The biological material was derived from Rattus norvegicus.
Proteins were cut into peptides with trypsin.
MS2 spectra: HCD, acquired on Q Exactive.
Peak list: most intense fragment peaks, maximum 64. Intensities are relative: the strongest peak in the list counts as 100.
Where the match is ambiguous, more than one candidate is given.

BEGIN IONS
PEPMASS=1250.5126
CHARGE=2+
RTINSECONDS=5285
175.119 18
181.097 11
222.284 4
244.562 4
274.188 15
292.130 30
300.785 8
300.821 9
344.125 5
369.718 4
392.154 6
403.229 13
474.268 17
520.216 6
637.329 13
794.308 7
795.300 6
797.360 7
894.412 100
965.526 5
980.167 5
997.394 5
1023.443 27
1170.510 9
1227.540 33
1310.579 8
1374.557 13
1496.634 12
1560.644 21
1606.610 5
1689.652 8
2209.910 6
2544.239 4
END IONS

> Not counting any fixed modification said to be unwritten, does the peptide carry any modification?
Yes. Mods: oxidation on M11 and carbamidomethylation on C16.

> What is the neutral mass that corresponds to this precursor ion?
First m/z − 1.00728, then × 2: 2499.011 Da.

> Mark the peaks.
175.12: y1 +R | 274.19: y2 +V | 403.23: y3 +E | 474.27: y4 +A | 637.33: y5 +Y | 797.36: y6 +C(cam) | 894.41: y7 +P | 1023.44: y8 +E | 1170.51: y9 +F | 1227.54: y10 +G | 1374.56: y11 +M(ox) | 1560.64: y13 +GE | 292.13: b2 +YQ | 997.39: b9 | 1606.61: b14 | 1310.58: y11-CH4SO | 794.31: b7-NH3 | 392.15: internal-YGGN

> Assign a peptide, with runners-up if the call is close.
YQYGGNQEGEM(ox)GFEPC(cam)YAEVR
Match probability: 0.99

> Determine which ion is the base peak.
m/z 894.412 = y7; the last 7 residues (PCYAEVR), charge 1+.

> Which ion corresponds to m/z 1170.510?
m/z 1170.510 is labelled y9, which refers to the last 9 residues (FEPCYAEVR), charge 1+.